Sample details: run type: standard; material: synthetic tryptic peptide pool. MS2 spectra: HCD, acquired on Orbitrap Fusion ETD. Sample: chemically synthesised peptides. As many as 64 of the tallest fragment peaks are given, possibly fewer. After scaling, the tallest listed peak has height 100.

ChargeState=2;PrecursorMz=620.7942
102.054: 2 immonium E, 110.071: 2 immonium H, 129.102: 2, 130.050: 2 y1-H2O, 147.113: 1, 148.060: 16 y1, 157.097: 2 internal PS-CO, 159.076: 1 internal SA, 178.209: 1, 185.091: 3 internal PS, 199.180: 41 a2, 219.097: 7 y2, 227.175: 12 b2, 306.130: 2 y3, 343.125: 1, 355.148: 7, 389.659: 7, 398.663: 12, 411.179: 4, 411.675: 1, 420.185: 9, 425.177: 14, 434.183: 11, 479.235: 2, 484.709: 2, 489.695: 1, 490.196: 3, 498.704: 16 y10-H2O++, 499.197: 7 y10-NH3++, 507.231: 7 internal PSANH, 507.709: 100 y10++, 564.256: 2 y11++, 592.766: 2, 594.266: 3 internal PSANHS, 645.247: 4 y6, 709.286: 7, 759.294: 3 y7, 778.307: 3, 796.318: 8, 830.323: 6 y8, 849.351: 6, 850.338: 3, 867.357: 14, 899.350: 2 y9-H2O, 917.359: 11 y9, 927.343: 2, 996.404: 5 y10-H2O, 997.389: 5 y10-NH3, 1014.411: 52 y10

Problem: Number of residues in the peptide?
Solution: 12 amino acid residues.

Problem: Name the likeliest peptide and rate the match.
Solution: LLPSANHSDSAE [0.99]

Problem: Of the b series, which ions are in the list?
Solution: b2.

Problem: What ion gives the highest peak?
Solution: Peak at m/z 507.709, assigned y10++: the last 10 residues (PSANHSDSAE), charge 2+.

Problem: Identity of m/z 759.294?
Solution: The signal at m/z 759.294 corresponds to y7, namely the last 7 residues (NHSDSAE), charge 1+.